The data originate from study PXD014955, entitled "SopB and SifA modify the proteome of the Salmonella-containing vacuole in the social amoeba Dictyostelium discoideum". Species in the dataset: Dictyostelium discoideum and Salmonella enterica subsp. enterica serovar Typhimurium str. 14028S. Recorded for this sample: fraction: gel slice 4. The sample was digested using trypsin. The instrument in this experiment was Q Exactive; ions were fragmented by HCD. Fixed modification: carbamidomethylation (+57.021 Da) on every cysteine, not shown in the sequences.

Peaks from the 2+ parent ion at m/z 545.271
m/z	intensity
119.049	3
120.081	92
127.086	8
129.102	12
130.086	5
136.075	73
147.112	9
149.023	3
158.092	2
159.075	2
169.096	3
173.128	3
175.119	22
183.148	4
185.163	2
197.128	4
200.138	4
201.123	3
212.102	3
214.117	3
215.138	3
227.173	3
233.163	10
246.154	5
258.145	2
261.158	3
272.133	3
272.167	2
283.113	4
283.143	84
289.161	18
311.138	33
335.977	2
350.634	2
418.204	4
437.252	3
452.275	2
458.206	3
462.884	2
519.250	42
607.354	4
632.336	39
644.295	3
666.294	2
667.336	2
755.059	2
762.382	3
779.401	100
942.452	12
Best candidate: FYFLTENR (almost certain)
Modified residues: none
Share of listed intensity explained: 82%
Cleavages seen: 6 of 7
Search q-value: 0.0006
Protein: Electron transfer flavoprotein-ubiquinone oxidoreductase, mitochondrial (etfdh, Q54XM6)
Position in protein: 135-142
Peaks accounted for:
- 120.081: imm(F)
- 136.075: imm(Y)
- 158.092: y1-NH3+
- 175.119: y1+
- 197.128: int LT-H2O
- 215.138: int LT
- 233.163: int FL-CO
- 261.158: int FL
- 272.133: y2-NH3+
- 283.143: a2+
- 289.161: y2+
- 311.138: b2+
- 418.204: y3+
- 458.206: b3+
- 519.250: y4+
- 632.336: y5+
- 762.382: y6-NH3+
- 779.401: y6+